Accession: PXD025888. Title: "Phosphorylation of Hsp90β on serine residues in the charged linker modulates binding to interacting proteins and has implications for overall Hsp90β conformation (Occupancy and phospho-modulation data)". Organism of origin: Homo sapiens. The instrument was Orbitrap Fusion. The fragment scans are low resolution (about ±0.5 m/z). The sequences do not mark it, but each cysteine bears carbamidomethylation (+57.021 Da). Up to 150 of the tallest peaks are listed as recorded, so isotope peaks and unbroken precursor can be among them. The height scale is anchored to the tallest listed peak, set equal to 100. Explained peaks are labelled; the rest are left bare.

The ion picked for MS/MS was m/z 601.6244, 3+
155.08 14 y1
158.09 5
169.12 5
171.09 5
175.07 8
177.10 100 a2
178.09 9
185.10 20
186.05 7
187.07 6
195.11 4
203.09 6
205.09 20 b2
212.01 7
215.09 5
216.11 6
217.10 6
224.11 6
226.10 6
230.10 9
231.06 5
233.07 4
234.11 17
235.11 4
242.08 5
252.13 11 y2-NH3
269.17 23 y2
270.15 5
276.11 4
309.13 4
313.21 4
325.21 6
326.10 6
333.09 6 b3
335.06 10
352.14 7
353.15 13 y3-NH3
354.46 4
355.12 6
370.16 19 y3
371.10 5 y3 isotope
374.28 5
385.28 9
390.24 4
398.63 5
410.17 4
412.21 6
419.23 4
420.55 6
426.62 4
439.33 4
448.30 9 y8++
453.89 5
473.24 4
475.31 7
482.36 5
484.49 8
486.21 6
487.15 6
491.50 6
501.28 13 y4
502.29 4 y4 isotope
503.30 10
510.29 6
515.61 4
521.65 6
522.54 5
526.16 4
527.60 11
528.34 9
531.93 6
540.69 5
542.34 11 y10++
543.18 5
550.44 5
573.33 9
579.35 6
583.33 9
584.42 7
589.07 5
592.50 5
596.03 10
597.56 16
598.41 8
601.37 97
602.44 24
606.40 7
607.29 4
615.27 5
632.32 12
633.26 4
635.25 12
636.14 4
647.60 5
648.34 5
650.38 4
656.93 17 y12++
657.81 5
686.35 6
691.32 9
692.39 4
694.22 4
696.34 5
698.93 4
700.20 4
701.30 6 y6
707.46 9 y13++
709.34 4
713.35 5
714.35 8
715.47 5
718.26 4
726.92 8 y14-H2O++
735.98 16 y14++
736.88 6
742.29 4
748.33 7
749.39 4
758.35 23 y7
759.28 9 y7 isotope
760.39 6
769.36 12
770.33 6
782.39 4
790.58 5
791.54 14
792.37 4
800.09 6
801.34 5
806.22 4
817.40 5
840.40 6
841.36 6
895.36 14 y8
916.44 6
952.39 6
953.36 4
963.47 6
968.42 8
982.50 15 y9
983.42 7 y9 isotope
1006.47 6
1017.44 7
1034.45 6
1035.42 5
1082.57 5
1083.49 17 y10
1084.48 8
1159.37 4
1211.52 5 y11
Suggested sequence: GFQGTTQTSHGSLMTNK[Label:13C(6)15N(2)]
ID confidence: 0.99
Mods: a heavy SILAC label on K17
Calculated mass: 1801.8508 Da
Error: +0.3 ppm
Organism: Homo sapiens
Order not fixed by the main ion series: G1-F2, S12-L13